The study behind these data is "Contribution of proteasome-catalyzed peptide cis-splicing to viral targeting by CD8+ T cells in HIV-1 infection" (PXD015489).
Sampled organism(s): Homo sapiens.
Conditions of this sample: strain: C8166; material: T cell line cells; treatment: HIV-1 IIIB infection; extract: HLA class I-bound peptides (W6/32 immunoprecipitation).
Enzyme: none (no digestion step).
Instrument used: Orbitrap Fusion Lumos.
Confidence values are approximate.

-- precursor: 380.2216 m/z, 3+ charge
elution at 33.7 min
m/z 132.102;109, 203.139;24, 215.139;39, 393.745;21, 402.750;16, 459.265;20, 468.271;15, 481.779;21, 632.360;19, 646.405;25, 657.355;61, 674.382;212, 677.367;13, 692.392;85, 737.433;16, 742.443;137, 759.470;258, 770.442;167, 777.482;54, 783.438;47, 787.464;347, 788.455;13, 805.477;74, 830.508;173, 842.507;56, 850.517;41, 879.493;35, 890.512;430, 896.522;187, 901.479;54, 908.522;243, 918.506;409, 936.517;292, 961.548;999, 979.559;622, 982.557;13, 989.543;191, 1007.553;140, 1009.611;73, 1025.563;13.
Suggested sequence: ELHRRLMAL
Posterior probability: 99%
Mods: none
Formula: C49H87N17O12S
Calculated mass: 1137.6441 Da
Precursor mass error: -1.0 ppm
Cleavages seen: 7 of 8
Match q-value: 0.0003
From protein: Protein ENL (MLLT1, Q03111)
Neutral mass: 1137.643 Da
Stretches of unproven order: none
Ions assigned: 132.10 y1 | 203.14 y2 | 215.14 a2 | 674.38 b5-H2O | 692.39 b5 | 742.44 y6-NH3 | 759.47 y6 | 777.48 a6 | 787.46 b6-H2O | 788.46 b6-NH3 | 805.48 b6 | 879.49 y7-NH3 | 896.52 y7 | 908.52 a7 | 918.51 b7-H2O | 936.52 b7 | 979.56 a8 | 989.54 b8-H2O | 1007.55 b8 | 1009.61 y8